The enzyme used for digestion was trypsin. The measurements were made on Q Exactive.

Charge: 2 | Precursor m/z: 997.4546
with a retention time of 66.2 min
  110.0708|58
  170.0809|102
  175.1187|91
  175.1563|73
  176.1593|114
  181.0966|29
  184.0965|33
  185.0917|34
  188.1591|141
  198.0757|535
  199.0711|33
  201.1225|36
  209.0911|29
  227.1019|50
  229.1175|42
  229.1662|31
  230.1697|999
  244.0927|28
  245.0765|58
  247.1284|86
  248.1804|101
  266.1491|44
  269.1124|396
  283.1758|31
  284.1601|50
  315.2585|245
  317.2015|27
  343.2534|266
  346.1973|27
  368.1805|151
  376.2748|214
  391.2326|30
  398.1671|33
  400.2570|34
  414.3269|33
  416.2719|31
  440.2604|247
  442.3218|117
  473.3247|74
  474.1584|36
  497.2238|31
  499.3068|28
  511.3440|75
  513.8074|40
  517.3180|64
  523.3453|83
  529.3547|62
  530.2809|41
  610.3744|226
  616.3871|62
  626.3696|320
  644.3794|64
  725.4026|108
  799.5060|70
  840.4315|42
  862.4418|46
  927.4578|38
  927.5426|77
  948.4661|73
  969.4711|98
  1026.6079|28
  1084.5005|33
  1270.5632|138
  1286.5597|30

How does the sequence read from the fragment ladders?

The precursor is at m/z 997.4546, its charge is 2+, and its neutral mass is 1992.895 Da.

From a start of water plus a proton (19.018), the y ions read from the C-terminal end:
y1 376.2748: +357.2570 = K(+229.16)
y2 523.3453: +147.0705 = F
y3 610.3744: +87.0291 = S
y4 725.4026: +115.0282 = D
y5 840.4315: +115.0289 = D
y6 969.4711: +129.0396 = E
y7 1084.5005: +115.0294 = D
y 1270.5632: +186.0627 = perhaps W, or A + D, or E + G (order unknown)
Beyond the last y ion, up to the whole peptide (MH+): 723.34 = a gap, left open

b ions in order from the N-terminus, measured from a proton (1.007):
b1 343.2534: +342.2461 = L/I with the terminal +229.16
b2 442.3218: +99.0684 = V

b 442.3218 plus y 1270.5632 differs from the neutral mass plus two protons by 282.02 = a gap, left open

These steps get as far as (+229.16)-LV<gap 282.02><gap 186.0627>DEDDSFK(+229.16), leaving the gaps open. L is written for L/I.

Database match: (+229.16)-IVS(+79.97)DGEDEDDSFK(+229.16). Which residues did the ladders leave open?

282.02: S(+79.97)D, 282.025 by calculation
186.0627: GE, 186.064 by calculation
The peptide's calculated mass is 1992.897 Da.

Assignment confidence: 0.99
Peak assignments: 230.1697 [intact tag], 315.2585 [a1], 343.2534 [b1], 376.2748 [y1], 414.3269 [a2], 442.3218 [b2], 511.3440 [b3-H3PO4], 523.3453 [y2], 610.3744 [y3], 626.3696 [b4-H3PO4], 725.4026 [y4], 840.4315 [y5], 927.4578 [b7-H3PO4], 948.4661 [precursor-H3PO4 2+], 969.4711 [y6], 1084.5005 [y7], 1270.5632 [y9], 1286.5597 [b10-H3PO4]